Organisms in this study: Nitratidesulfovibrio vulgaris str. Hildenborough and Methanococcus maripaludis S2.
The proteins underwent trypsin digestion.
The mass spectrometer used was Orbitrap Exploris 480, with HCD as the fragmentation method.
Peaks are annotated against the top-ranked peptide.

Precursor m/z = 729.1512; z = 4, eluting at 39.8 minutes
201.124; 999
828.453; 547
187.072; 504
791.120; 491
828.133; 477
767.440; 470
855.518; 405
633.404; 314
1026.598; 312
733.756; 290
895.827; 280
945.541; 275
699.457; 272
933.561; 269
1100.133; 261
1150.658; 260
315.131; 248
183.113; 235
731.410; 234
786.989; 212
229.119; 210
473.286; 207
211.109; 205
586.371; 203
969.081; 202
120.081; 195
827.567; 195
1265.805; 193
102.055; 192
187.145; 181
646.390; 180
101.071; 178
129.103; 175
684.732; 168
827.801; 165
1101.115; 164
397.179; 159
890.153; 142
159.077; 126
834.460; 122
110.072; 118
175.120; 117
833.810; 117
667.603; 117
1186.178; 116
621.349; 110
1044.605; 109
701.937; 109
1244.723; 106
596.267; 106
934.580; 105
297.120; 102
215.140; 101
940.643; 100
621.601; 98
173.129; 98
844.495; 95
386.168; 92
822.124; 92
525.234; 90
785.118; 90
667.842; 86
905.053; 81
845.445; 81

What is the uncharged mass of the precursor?
Take the m/z, subtract 1.00728, multiply what remains by 4, and you get 2912.576 Da.

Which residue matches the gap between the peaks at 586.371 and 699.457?
gap=113.086; residue=leucine or isoleucine (L/I); residue mass=113.084

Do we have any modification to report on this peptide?
No, none to report.

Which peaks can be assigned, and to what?
- 101.071: Q immonium
- 102.055: a1
- 110.072: H immonium
- 120.081: F immonium
- 159.077: int GE-CO
- 175.120: y1
- 187.072: int GE
- 201.124: a2
- 211.109: b2-H2O
- 229.119: b2
- 297.120: int GEQ-H2O
- 315.131: int GEQ
- 386.168: int GEQA
- 397.179: b4-H2O
- 473.286: y4
- 525.234: b5-H2O
- 586.371: y5
- 596.267: b6-H2O
- 633.404: y11++
- 646.390: y18+++
- 684.732: y19+++
- 699.457: y6
- 701.937: y12++
- 733.756: y20+++
- 767.440: y21+++
- 786.989: y14++
- 791.120: y22+++
- 833.810: y23+++
- 855.518: y15++
- 895.827: y25+++
- 905.053: y16++
- 933.561: y17++
- 940.643: y8
- 969.081: y18++
- 1026.598: y19++
- 1100.133: y20++
- 1150.658: y21++
- 1186.178: y22++
- 1265.805: y11

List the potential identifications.
EVGEQATFDAGVHGIHPDIIKLLGQLR (99%)
Likely co-fragmented peptide: TLSLVTLGVTDLAR [z=2] - b2 215.140, y7 731.410, y8 844.495, y9 945.541, y12 1244.723